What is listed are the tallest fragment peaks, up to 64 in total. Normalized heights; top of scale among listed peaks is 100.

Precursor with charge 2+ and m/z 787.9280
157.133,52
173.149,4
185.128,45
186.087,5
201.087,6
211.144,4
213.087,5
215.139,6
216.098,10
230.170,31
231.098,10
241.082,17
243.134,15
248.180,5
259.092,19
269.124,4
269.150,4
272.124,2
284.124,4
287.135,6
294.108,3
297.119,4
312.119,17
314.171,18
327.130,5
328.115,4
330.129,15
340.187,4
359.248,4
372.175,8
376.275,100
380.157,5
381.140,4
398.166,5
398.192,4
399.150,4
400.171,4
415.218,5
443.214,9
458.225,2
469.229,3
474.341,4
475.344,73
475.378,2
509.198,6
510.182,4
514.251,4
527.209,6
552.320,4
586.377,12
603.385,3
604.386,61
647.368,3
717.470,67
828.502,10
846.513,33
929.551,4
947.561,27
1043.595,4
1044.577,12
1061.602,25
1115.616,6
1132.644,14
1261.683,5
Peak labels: 376.275 is y1 | 475.344 is y2 | 717.470 is y4 | 604.386 is y3 | 157.133 is a2 | 185.128 is b2 | 846.513 is y5 | 230.170 is cleaved tag | 947.561 is y6 | 1061.602 is y7 | 259.092 is internal EE | 314.171 is b3 | 312.119 is internal EEA-H2O | 241.082 is internal EE-H2O | 243.134 is internal LE | 330.129 is internal EEA | 1132.644 is y8 | 1044.577 is y7-NH3 | 586.377 is y3-H2O | 828.502 is y5-H2O | 231.098 is internal TE | 216.098 is internal NT | 443.214 is b4 | 372.175 is internal LEE | 201.087 is internal EA | 215.139 is internal LE-CO | 1115.616 is y8-NH3 | 287.135 is internal ANT | 186.087 is internal AN | 213.087 is internal TE-H2O | 1261.683 is y9 | 415.218 is a4 | 1043.595 is y7-H2O | 514.251 is b5 | 269.124 is internal ANT-H2O | 929.551 is y6-H2O | 359.248 is y1-NH3 | 458.225 is internal NTEL
Rank 1: ALEEANTELEVK(tmt) [0.99]
Modified residues: a TMT 6/10/11-plex tag on K12
Molecular formula: C65[13C]4H116N15[15N]O25
Error: +0.8 ppm
Matched intensity: 88%
From protein: Keratin, type I cytoskeletal 17 (KRT17, Q04695)
Position in protein: 104-115
Taxon: Homo sapiens

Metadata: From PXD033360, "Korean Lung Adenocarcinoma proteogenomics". The analysed material came from Homo sapiens. Sample details: material: lung tissue; clinical group: never-smoker lung adenocarcinoma without EGFR or ALK alteration; extract: tryptic peptides, high-pH reversed-phase fraction, global proteome; fraction: 24. The sample was digested using trypsin. Instrument: Q Exactive, HCD.